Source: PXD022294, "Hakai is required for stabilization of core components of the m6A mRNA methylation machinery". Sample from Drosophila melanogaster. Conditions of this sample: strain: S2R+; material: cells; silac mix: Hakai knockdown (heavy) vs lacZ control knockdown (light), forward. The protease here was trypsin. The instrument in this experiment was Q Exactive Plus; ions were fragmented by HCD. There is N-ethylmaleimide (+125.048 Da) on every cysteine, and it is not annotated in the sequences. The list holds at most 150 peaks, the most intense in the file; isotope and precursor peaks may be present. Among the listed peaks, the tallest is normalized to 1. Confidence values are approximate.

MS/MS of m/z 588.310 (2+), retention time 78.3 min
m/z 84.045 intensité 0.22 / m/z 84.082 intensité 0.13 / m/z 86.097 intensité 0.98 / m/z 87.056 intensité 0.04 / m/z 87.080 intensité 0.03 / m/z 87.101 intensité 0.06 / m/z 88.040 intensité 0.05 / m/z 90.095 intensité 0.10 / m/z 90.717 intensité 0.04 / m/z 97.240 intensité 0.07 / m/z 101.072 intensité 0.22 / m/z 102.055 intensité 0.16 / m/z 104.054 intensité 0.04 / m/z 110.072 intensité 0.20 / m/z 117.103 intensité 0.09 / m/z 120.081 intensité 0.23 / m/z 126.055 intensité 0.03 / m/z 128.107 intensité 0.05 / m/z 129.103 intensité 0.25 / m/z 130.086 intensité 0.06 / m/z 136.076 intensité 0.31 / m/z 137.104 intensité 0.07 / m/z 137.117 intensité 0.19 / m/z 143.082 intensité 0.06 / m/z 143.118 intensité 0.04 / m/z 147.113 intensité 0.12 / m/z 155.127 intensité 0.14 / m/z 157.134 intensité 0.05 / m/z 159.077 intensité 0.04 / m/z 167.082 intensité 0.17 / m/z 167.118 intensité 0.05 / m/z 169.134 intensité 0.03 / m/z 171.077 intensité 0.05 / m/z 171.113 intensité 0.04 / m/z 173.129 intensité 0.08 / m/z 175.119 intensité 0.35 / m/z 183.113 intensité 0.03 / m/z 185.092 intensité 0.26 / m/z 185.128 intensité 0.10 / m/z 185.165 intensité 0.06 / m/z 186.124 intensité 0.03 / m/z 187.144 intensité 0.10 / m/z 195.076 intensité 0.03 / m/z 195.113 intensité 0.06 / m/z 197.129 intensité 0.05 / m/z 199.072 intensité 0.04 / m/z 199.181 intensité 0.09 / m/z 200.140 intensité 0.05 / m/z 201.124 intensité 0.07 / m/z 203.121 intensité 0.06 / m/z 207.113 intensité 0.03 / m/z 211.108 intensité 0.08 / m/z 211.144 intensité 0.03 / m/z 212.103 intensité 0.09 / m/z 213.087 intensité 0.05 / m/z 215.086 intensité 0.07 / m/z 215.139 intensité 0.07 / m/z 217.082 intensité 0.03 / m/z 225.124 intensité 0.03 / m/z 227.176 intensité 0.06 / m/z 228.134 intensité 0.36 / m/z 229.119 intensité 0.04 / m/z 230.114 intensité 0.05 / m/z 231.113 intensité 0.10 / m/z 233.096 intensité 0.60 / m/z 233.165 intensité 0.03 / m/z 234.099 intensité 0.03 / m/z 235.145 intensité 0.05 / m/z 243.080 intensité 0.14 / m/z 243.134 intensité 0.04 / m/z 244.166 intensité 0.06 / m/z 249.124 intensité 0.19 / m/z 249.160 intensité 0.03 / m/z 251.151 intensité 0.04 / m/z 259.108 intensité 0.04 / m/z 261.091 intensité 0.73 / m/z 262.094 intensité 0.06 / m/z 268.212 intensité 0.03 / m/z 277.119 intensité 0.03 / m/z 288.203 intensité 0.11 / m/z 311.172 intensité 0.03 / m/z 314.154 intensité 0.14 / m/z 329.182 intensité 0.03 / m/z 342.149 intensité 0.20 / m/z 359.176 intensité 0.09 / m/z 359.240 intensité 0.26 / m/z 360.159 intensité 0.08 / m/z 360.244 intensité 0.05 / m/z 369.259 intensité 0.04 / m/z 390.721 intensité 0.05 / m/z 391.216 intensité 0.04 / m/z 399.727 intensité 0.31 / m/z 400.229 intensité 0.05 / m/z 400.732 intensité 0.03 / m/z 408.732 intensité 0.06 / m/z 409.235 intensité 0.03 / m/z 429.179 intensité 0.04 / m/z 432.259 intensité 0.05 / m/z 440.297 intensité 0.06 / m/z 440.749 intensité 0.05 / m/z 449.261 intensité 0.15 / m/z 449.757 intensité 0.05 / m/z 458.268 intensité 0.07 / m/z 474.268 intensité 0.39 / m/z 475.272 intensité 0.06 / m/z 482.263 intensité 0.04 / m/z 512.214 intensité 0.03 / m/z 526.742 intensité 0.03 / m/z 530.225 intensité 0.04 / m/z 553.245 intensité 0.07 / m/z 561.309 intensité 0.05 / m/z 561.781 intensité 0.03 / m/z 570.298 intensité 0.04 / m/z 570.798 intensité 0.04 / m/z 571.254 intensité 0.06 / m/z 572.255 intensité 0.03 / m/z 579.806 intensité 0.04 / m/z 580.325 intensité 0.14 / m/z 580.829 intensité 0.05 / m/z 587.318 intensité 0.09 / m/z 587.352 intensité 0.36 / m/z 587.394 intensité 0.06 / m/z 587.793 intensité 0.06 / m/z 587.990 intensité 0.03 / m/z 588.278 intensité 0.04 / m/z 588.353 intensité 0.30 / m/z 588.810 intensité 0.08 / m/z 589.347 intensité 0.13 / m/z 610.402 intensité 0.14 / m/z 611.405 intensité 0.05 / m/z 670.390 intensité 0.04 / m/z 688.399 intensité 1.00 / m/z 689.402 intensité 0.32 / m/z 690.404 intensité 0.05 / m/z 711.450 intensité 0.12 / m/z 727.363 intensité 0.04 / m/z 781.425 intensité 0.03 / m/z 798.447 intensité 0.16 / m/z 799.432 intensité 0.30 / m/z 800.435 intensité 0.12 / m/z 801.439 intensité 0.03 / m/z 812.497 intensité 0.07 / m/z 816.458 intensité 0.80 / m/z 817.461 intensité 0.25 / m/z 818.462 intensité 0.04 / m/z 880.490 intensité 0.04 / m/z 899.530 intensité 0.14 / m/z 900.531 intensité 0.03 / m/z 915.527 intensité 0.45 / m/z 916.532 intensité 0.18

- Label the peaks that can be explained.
  84.045 -> imm. E-H2O | 86.097 -> imm. L/I | 87.101 -> imm. L/I iso1 | 88.040 -> imm. D | 101.072 -> imm. Q | 102.055 -> a1 | 104.054 -> imm. M | 157.134 -> internal AI-CO | 175.119 -> y1 | 185.128 -> internal AI | 187.144 -> internal TL-CO | 197.129 -> internal TL-H2O | 200.140 -> internal VQ-CO | 201.124 -> internal LD-CO | 212.103 -> internal QT-H2O | 215.139 -> internal TL | 228.134 -> internal VQ | 229.119 -> internal LD | 230.114 -> internal QT | 233.096 -> a2 | 234.099 -> a2 iso1 | 243.080 -> b2-H2O | 261.091 -> b2 | 262.094 -> b2 iso1 | 288.203 -> y2 | 311.172 -> internal VQT-H2O | 329.182 -> internal VQT | 342.149 -> b3-H2O | 359.176 -> internal MVQ | 359.240 -> y3 | 360.159 -> b3 | 360.244 -> y3 iso1 | 399.727 -> y7-H2O(2+) | 400.229 -> y7-H2O(2+) iso1 | 400.732 -> y7-H2O(2+) iso2 | 408.732 -> y7(2+) | 409.235 -> y7(2+) iso1 | 449.261 -> y8-H2O(2+) | 449.757 -> y8-NH3(2+) | 458.268 -> y8(2+) | 474.268 -> y4 | 475.272 -> y4 iso1 | 571.254 -> b5-H2O | 572.255 -> b5-H2O iso1 | 670.390 -> y6-H2O | 688.399 -> y6 | 689.402 -> y6 iso1 | 690.404 -> y6 iso2 | 798.447 -> y7-H2O | 799.432 -> y7-NH3 | 800.435 -> y7-NH3 iso1 | 801.439 -> y7-NH3 iso2 | 816.458 -> y7 | 817.461 -> y7 iso1 | 818.462 -> y7 iso2 | 915.527 -> y8 | 916.532 -> y8 iso1

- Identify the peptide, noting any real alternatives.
    EMVQTLDAIR (very strong)

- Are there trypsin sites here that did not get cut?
  It has none.

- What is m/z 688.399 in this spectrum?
  m/z 688.399 is y6: the last 6 residues (TLDAIR), charge 1+.